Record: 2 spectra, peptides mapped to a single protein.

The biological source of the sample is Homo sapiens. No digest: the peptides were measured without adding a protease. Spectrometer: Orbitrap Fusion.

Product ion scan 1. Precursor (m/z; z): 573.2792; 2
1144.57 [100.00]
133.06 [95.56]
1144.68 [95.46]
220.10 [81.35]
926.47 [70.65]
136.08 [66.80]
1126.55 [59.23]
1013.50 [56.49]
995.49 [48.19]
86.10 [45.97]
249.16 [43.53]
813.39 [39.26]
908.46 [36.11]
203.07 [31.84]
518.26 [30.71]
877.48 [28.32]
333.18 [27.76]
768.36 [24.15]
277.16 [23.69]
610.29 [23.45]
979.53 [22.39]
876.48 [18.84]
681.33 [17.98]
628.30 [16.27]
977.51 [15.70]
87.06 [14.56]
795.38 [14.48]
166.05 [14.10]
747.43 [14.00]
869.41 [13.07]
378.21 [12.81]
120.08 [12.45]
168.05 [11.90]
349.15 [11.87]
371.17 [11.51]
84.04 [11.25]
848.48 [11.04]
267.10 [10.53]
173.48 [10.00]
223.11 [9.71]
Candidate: YLTSYGQLSN (confidence 0.99)
Fragment assignments:
1144.57 [100.00] [?]
133.06 [95.56] [y1+]
1144.68 [95.46] [?]
220.10 [81.35] [y2+]
926.47 [70.65] [b8+]
136.08 [66.80] [immonium Y]
1126.55 [59.23] [?]
1013.50 [56.49] [b9+]
995.49 [48.19] [b9-H2O+]
86.10 [45.97] [immonium L/I]
249.16 [43.53] [a2+]
813.39 [39.26] [b7+]
908.46 [36.11] [b8-H2O+]
203.07 [31.84] [y2-NH3+]
518.26 [30.71] [y5+]
877.48 [28.32] [?]
333.18 [27.76] [y3+]
768.36 [24.15] [y7+]
277.16 [23.69] [b2+]
610.29 [23.45] [b5-H2O+]
979.53 [22.39] [?]
876.48 [18.84] [?]
681.33 [17.98] [y6+]
628.30 [16.27] [b5+]
977.51 [15.70] [?]
87.06 [14.56] [immonium N]
795.38 [14.48] [b7-H2O+]
166.05 [14.10] [?]
747.43 [14.00] [?]
869.41 [13.07] [y8+]
378.21 [12.81] [b3+]
120.08 [12.45] [?]
168.05 [11.90] [?]
349.15 [11.87] [int. YGQ]
371.17 [11.51] [?]
84.04 [11.25] [immonium Q-NH3]
848.48 [11.04] [?]
267.10 [10.53] [?]
173.48 [10.00] [?]
223.11 [9.71] [?]

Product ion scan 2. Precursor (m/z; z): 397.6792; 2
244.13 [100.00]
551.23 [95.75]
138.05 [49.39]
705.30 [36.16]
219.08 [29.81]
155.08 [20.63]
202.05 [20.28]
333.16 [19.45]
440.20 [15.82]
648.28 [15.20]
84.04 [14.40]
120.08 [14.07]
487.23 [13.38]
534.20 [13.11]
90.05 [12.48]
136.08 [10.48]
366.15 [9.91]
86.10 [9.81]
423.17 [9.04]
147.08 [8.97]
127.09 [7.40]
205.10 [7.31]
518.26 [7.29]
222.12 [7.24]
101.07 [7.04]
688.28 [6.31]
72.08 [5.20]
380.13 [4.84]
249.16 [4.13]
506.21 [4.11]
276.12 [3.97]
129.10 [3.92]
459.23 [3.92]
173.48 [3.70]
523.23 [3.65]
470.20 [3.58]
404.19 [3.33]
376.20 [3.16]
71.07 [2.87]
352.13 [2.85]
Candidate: AM[+15.9949]FGQPGA (confidence 0.99)
Fragment assignments:
244.13 [100.00] [y3+]
551.23 [95.75] [b5+]
138.05 [49.39] [?]
705.30 [36.16] [b7+]
219.08 [29.81] [b2+]
155.08 [20.63] [b2-CH4SO+]
202.05 [20.28] [?]
333.16 [19.45] [int. FGQ]
440.20 [15.82] [?]
648.28 [15.20] [b6+]
84.04 [14.40] [immonium Q-NH3]
120.08 [14.07] [immonium F]
487.23 [13.38] [b5-CH4SO+]
534.20 [13.11] [b5-NH3+]
90.05 [12.48] [y1+]
136.08 [10.48] [?]
366.15 [9.91] [b3+]
86.10 [9.81] [?]
423.17 [9.04] [b4+]
147.08 [8.97] [y2+]
127.09 [7.40] [?]
205.10 [7.31] [int. FG]
518.26 [7.29] [?]
222.12 [7.24] [?]
101.07 [7.04] [immonium Q]
688.28 [6.31] [b7-NH3+]
72.08 [5.20] [?]
380.13 [4.84] [?]
249.16 [4.13] [?]
506.21 [4.11] [?]
276.12 [3.97] [?]
129.10 [3.92] [?]
459.23 [3.92] [?]
173.48 [3.70] [?]
523.23 [3.65] [a5+]
470.20 [3.58] [?]
404.19 [3.33] [?]
376.20 [3.16] [?]
71.07 [2.87] [?]
352.13 [2.85] [int. M[+15.9949]FG]

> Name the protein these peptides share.
YTH domain-containing family protein 2 (YTHDF2, Q9Y5A9).

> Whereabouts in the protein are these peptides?
YLTSYGQLSN (85-94), AMFGQPGA (103-110).

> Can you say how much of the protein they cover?
They cover 18 of 579 residues (3%).